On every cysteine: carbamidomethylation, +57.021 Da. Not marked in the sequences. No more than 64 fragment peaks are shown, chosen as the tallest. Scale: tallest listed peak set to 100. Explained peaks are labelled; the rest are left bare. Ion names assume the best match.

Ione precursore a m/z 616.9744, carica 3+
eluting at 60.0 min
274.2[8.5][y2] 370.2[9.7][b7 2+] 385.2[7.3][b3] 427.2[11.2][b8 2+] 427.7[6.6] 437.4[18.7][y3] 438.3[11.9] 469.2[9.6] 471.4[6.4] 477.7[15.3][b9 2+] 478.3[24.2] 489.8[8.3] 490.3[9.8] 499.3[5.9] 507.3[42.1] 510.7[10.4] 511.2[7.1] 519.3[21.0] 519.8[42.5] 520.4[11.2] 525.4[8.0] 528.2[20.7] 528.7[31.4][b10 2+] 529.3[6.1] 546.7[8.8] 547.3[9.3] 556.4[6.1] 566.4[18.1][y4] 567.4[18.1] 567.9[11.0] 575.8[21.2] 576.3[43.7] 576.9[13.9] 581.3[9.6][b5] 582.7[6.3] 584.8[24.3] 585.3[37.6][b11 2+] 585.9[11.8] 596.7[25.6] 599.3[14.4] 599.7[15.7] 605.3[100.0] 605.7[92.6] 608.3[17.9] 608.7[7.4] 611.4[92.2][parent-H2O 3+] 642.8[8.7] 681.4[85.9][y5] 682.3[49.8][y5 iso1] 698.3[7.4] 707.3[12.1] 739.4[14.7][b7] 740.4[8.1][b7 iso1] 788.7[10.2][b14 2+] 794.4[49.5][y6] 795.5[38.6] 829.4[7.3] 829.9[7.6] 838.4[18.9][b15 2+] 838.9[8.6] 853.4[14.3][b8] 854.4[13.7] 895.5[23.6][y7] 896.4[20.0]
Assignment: NNRPVSANTTLDEYVR [confident]
Modified residues: none; Formula: C77H125N25O28; Monoisotopic mass: 1847.9126 Da; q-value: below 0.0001; Protein: Uncharacterized protein (AB1Y20_009044, A0AB34JZM0); Organism: Prymnesium parvum; Order taken from the database: N1-R3, P4-V5, S6-A7

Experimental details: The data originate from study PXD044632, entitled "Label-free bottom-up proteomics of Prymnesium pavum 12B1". The sample originates from Prymnesium parvum. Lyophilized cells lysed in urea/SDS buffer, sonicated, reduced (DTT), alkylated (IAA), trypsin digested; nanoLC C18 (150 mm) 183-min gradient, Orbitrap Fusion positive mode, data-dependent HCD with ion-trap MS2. Recorded for this sample: strain: 12B1; material: lyophilized cell pellet; extract: tryptic peptides (urea/SDS lysate). Enzyme: trypsin. The spectra come from Orbitrap Fusion, and fragmentation was by CID. Fragment m/z values are accurate only to about 0.5.